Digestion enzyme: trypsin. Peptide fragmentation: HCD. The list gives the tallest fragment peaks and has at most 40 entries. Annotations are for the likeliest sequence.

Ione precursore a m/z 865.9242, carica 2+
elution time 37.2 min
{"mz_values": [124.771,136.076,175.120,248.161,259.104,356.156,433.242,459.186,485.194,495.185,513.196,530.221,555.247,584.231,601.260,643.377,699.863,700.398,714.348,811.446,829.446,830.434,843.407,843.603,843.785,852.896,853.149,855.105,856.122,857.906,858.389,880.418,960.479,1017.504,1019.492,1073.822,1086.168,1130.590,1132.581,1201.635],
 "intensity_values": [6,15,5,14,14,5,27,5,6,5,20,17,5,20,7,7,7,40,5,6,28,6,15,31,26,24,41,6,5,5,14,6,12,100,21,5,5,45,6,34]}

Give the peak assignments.
y2 (248.161); y4 (433.242); y6 (643.377); y7 (700.398); y8 (829.446); y9 (960.479); y10 (1017.504); y11 (1130.590); y12 (1201.635); b6 (530.221); b7 (601.260); b8 (714.348); y8-H2O (811.446); b6-NH3 (513.196); b7-NH3 (584.231); int(SGN) (259.104)

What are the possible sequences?
AASGNEALGMEGPLGQTK
Match probability: 0.99

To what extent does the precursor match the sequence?
The calculated m/z comes out at 865.9225, for an error of +1.9 ppm.

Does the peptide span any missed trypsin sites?
It has none.

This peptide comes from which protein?
Unconventional myosin-IXa (MYO9A, B2RTY4), residues 2462 to 2479.